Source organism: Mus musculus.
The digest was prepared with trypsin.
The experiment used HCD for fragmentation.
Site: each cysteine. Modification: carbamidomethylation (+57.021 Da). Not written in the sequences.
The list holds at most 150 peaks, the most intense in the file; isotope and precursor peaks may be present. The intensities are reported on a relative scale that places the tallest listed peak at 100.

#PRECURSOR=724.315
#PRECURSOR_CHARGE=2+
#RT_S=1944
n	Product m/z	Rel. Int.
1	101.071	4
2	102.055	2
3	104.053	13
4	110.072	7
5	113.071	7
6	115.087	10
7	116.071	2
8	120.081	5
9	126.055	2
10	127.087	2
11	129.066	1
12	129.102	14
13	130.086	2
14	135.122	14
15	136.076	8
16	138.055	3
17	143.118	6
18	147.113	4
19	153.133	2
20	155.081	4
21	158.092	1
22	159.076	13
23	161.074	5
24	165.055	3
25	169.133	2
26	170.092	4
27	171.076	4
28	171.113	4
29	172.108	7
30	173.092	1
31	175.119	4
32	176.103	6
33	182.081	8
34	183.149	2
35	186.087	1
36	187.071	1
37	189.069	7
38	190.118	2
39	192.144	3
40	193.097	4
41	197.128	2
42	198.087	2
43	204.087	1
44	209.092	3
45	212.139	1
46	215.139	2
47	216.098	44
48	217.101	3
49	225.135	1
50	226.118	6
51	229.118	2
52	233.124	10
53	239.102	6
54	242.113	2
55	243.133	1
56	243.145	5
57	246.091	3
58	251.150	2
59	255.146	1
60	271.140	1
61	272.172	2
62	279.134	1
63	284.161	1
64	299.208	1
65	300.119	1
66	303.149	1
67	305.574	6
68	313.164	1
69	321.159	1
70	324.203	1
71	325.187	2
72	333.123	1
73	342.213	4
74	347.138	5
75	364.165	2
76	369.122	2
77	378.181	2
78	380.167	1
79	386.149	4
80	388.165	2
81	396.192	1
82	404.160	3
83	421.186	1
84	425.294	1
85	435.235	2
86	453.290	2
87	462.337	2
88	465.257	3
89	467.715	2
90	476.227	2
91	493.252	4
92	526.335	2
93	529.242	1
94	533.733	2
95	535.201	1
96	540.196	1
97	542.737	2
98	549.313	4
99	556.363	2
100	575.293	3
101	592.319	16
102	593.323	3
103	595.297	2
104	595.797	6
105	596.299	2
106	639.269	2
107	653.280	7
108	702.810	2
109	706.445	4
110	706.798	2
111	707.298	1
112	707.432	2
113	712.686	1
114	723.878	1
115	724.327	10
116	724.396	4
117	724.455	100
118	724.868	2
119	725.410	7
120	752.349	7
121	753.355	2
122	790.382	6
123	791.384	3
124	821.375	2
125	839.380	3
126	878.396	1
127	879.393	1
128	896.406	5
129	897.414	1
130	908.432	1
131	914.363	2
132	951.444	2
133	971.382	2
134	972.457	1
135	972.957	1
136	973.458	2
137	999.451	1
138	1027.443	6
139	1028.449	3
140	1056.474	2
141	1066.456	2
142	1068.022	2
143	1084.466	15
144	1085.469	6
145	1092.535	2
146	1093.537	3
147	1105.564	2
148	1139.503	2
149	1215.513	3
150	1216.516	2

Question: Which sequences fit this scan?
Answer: IGQGHCVSGMGMGR[+0.9840] [very likely, 90%]

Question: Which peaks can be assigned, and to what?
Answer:
ion	m/z
immonium Q	101.071
immonium M	104.053
immonium H	110.072
a2	143.118
y1-H2O	158.092
y1-NH3	159.076
b2	171.113
y1	176.103
y2-NH3	216.098
y2-NH3 iso1	217.101
y2	233.124
internal GMG	246.091
internal SGMG	333.123
y3-NH3	347.138
y3	364.165
internal GQGH	380.167
y4-NH3	404.160
y4	421.186
a5	465.257
b5-NH3	476.227
b5	493.252
b11-H2O 2+	533.733
y5-NH3	535.201
b11 2+	542.737
y12 2+	639.269
b6	653.280
b7	752.349
b7 iso1	753.355
b8-H2O	821.375
b8	839.380
b9-H2O	878.396
b9-H2O iso1	879.393
b9	896.406
b9 iso1	897.414
a10	999.451
b10	1027.443
b10 iso1	1028.449
a11	1056.474
b11-H2O	1066.456
b11	1084.466
b11 iso1	1085.469
b12	1215.513
b12 iso1	1216.516

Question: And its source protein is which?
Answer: Fibrillin-1 (Fbn1, Q61554), residues 2683 to 2696.

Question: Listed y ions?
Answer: y1, y2, y3, y4 and y12.